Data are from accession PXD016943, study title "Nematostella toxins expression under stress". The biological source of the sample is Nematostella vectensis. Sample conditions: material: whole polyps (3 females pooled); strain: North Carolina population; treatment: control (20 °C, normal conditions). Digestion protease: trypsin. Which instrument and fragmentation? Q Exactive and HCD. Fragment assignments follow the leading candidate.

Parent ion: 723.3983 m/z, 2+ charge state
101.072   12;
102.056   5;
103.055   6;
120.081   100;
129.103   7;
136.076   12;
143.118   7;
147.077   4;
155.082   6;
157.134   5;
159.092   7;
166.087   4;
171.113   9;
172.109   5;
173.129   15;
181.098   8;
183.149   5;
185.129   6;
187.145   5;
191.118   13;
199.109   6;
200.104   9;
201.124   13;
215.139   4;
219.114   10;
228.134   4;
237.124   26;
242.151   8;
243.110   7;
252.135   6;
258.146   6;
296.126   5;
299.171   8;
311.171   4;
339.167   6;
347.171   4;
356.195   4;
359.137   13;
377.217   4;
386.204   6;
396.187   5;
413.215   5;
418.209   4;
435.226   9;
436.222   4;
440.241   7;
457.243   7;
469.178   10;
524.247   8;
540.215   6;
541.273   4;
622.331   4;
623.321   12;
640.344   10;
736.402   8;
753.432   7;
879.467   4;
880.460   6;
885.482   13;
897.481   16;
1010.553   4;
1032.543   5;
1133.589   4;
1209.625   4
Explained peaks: 237.124 y2 +FA; 436.222 y4 +QA; 243.110 b2 +QN; 356.195 b3 +L; 413.215 b4 +G; 541.273 b5 +Q; 640.344 b6 +V; 753.432 b7 +I; 897.481 b9 +SG; 219.114 y2-18; 418.209 y4-18; 339.167 b3-17; 396.187 b4-17; 524.247 b5-17; 622.331 b6-18; 623.321 b6-17; 736.402 b7-17; 879.467 b9-18; 880.460 b9-17; 101.072 a1; 143.118 int LG-28; 171.113 int LG; 172.109 int QA-28; 173.129 int IS-28; 200.104 int QA; 201.124 int IS; 228.134 int NL; 242.151 int IQ; 258.146 int ISG; 299.171 int LGQ; 347.171 int QAF; 386.204 int SGIQ; 120.081 imm. F
Leading candidate: QNLGQVISGIQAFA (almost certain, 99%)
Mods: none
Elemental formula: C64H104N18O20
Calculated monoisotopic mass: 1444.7674 Da
Error: +10.1 ppm
Share of listed intensity explained: 64%
Measured neutral mass: 1444.782 Da